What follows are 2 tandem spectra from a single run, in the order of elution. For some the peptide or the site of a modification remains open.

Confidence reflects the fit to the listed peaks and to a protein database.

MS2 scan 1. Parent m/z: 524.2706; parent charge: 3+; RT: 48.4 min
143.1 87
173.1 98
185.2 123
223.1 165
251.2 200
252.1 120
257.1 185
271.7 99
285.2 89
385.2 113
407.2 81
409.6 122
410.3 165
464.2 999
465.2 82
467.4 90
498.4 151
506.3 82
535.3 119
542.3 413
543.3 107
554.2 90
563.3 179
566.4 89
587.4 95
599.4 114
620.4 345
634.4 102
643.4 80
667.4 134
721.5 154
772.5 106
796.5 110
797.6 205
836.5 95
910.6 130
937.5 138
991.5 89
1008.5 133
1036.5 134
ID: (+57.02)-NLLHVTDTGVGMTR [fair, 70%]
Fragment annotation:
464.2 → y4
620.4 → y6
257.1 → a2
563.3 → y5
721.5 → y7
937.5 → y9
1036.5 → y10
1008.5 → b9
535.3 → b4
634.4 → b5
587.4 → y11++
836.5 → y8
554.2 → b10++
467.4 → b8-H2O++ or y13+++
285.2 → b2
991.5 → b9-NH3
465.2 → y4 isotope
407.2 → y3

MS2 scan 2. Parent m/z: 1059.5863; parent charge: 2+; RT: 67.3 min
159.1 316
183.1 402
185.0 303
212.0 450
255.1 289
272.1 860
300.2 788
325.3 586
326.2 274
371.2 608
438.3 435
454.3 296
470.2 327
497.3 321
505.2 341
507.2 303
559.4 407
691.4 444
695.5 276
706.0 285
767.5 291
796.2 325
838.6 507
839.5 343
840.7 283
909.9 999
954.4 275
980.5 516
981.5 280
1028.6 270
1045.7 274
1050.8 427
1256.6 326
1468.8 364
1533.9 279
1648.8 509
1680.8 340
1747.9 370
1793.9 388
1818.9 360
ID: WLAVDYENVR(+10.01)PDIVLLGK(+8.01) [firm, 99%]
Chemical formula: C86[13C]12H154N18[15N]6O27
Backbone bonds with an ion: 10 of 17
Fragment annotation:
909.9 → y16++
272.1 → a2
300.2 → b2
371.2 → b3
325.3 → y3
1648.8 → y14
212.0 → y2
438.3 → y4
1050.8 → prec-H2O++
1793.9 → b15
1747.9 → y15
1468.8 → b12
1818.9 → y16
1680.8 → b14
470.2 → b4
1256.6 → b10
767.5 → y13++
1533.9 → y13
954.4 → b16++
1028.6 → y9

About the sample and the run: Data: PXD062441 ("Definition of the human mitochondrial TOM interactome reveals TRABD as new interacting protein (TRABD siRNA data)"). The sample under study is from Homo sapiens. Sample conditions: strain: HEK293 Flp-In T-REx; material: whole cell lysate; medium: SILAC DMEM high glucose with 10% dialyzed FBS; time: 72 h after siRNA transfection; silac mix: TRABD siRNA versus non-targeting siRNA. The sample was digested using trypsin. Precursors were fragmented using HCD; instrument: Orbitrap Ascend. The fragment scans are low resolution (about ±0.5 m/z).